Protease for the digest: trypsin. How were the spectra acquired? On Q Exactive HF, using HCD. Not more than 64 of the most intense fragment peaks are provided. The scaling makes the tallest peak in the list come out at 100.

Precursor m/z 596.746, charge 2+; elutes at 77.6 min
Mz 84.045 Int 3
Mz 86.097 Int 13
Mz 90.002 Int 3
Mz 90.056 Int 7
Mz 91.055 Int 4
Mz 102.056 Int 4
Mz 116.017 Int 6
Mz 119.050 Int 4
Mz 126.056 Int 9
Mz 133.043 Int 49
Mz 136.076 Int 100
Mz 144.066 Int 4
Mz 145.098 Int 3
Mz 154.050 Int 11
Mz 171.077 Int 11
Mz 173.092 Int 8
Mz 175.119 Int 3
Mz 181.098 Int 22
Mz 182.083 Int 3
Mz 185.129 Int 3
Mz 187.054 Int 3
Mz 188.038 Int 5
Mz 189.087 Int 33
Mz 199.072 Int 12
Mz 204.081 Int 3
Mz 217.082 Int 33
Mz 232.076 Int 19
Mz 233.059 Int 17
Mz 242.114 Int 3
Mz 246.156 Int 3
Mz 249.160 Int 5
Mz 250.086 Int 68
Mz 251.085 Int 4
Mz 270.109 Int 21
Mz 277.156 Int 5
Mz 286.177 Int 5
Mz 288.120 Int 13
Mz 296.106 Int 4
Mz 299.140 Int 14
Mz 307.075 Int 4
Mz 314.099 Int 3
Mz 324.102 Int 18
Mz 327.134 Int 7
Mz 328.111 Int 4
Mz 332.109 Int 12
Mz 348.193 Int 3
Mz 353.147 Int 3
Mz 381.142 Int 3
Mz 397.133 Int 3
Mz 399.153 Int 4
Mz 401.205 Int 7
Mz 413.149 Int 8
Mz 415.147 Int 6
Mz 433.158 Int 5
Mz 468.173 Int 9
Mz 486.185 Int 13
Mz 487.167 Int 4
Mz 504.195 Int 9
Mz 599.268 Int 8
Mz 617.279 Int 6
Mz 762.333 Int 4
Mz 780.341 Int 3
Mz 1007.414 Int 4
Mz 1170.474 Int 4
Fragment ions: [(90.056, "y1"), (250.086, "y2"), (413.149, "y3"), (217.082, "b2"), (332.109, "b3"), (433.158, "b4"), (504.195, "b5"), (617.279, "b6"), (780.341, "b7"), (232.076, "y2-H2O"), (199.072, "b2-H2O"), (314.099, "b3-H2O"), (415.147, "b4-H2O"), (486.185, "b5-H2O"), (599.268, "b6-H2O"), (762.333, "b7-H2O"), (189.087, "a2"), (145.098, "int(TA-CO)"), (173.092, "int(TA)"), (185.129, "int(AL)"), (249.160, "int(LY-CO)"), (270.109, "int(DTA-H2O)"), (277.156, "int(LY)"), (286.177, "int(TAL)"), (288.120, "int(DTA)"), (296.106, "int(YC(cam)-CO)"), (299.140, "int(YY-CO)"), (324.102, "int(YC(cam))"), (327.134, "int(YY)"), (348.193, "int(ALY)"), (401.205, "int(DTAL)"), (487.167, "int(YYC(cam))"), (84.045, "imm E-H2O"), (86.097, "imm L/I"), (102.056, "imm E"), (133.043, "imm C(cam)"), (136.076, "imm Y")]
Leading candidate: SEDTALYYC(cam)A
Estimated probability: 50%
Not ruled out: SEDTAIYYC(cam)A (50%)
Mass alone cannot separate the I and L versions.
Observed mass: 1191.477 Da